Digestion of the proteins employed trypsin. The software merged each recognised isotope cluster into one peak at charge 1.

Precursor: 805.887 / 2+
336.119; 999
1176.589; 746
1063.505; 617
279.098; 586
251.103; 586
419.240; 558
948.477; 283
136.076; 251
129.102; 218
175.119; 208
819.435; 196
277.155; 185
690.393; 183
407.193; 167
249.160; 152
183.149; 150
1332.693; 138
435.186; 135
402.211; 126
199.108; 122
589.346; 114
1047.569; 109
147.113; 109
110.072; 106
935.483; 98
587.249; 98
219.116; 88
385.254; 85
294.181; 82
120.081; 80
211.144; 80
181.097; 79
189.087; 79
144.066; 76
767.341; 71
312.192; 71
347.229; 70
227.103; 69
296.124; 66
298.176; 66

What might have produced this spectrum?
DYGVLN(deam)EETGIPFR [near certain]

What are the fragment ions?
y1 = 175.119 | y3 = 419.240 | y5 = 589.346 | y6 = 690.393 | y7 = 819.435 | y8 = 948.477 | y9 = 1063.505 | y10 = 1176.589 | b2 = 279.098 | b3 = 336.119 | b4 = 435.186 | y3-NH3 = 402.211 | a2 = 251.103 | a4 = 407.193 | internal-IP-CO = 183.149 | internal-IP = 211.144 | imm F = 120.081 | imm Y = 136.076

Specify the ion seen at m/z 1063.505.
What appears at m/z 1063.505 is y9, namely the last 9 residues (NEETGIPFR), charge 1+.